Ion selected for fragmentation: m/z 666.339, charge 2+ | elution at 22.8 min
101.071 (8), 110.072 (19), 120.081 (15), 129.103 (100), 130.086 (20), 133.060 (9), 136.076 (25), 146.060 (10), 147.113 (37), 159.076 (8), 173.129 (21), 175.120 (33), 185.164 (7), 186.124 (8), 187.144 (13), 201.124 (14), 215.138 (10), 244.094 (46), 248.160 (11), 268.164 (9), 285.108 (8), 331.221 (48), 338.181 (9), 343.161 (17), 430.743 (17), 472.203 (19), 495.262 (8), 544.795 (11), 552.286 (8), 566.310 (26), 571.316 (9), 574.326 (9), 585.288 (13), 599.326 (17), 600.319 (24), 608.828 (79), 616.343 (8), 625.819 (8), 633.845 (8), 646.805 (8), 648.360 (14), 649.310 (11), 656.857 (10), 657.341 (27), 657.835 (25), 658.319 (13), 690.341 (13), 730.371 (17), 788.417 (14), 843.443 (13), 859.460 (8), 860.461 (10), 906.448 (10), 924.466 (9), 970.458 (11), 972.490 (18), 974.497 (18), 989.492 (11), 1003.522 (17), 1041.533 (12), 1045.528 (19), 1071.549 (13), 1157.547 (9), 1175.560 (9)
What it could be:
* DQVELMGIDRR | 99%
Mods: none | Molecular formula: C54H94N18O19S | Calculated monoisotopic mass: 1330.6663 Da | Intensity explained: 43% | Bonds covered: 8 of 10 | From protein: 5-formaminoimidazole-4-carboxamide-1-(beta)-D-ribofuranosyl 5'-monophosphate synthetase (purP, Q6LXH8) | Location: 218-228 | Residues whose order the peaks leave open: G7-D9
Fragment assignments: Imm-Q (101.071) | y1 (175.120) | b2 (244.094) | y2 (331.221) | b3 (343.161) | y7^2 (430.743) | b4 (472.203) | y8^2 (495.262) | y9^2 (544.795) | b5 (585.288) | y5-17 (599.326) | y10-17^2 (600.319) | y10^2 (608.828) | y5 (616.343) | parent-18^2 (657.341) | parent-17^2 (657.835) | y6-17 (730.371) | y7-17 (843.443) | y7 (860.461) | y8-17 (972.490) | y9-17 (1071.549) | b10 (1157.547)

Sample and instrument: Species in the dataset: Nitratidesulfovibrio vulgaris str. Hildenborough and Methanococcus maripaludis S2. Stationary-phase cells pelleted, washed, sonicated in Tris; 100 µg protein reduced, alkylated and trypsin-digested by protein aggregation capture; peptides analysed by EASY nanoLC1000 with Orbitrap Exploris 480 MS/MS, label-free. Sample details: treatment: monoculture; material: whole cells; medium: CCMA medium, anaerobic, 37 °C; time: stationary phase. The peptides result from digestion with trypsin. Recorded with HCD fragmentation (instrument: Orbitrap Exploris 480).